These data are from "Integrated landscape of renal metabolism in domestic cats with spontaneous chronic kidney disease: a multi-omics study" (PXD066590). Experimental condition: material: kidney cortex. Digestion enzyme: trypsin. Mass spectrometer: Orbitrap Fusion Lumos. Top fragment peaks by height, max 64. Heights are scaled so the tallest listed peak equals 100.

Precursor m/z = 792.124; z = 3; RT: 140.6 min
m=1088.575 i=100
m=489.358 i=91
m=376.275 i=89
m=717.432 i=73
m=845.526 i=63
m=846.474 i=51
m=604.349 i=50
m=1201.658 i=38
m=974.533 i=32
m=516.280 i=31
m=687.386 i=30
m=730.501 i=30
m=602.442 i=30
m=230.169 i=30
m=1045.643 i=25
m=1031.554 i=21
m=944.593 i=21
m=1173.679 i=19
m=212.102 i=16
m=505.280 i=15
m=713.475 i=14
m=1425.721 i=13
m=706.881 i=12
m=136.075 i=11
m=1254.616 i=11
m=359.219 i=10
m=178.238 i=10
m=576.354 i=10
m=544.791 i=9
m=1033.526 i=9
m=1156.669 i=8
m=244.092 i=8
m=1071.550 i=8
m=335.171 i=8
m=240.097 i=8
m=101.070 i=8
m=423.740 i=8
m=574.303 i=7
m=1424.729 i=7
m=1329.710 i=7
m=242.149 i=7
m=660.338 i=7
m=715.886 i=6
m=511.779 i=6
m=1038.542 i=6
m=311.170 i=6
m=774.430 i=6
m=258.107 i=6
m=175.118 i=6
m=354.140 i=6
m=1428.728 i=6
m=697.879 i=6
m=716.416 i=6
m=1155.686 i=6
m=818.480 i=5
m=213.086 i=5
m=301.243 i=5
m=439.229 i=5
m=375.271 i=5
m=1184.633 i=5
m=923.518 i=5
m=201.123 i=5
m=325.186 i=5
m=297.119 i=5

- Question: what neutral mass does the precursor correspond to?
  2373.350 Da [(m/z − 1.00728) × 3].

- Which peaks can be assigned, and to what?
    1088.575 b9
  489.358 y2
  376.275 y1
  717.432 b5
  845.526 y5
  846.474 b6
  604.349 b4
  1201.658 b10
  974.533 b7
  730.501 y4
  602.442 y3
  230.169 whole tag
  1045.643 y7
  1031.554 b8
  944.593 y6
  505.280 b3
  713.475 y4-NH3
  576.354 a4
  1156.669 y8-NH3
  244.092 int(DQ)
  1071.550 b9-NH3
  240.097 int(EQ-H2O)
  101.070 Q immonium
  1329.710 b11
  242.149 int(IQ)
  258.107 int(EQ)
  1155.686 y8-H2O
  818.480 a6
  1184.633 b10-NH3
  201.123 int(TV)

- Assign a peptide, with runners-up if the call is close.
  1. [TMT6plex]-STSVIEQGGIQTVDQLIK[TMT6plex] [almost certain, 99%]

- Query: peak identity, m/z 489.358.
  m/z 489.358: y2, the last 2 residues (IK), charge 1+.

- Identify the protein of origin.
  BRO1 domain-containing protein (PDCD6IP, A0ABI7WEA7), residues 421 to 438.

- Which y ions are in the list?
  y1, y2, y3, y4, y5, y6 and y7.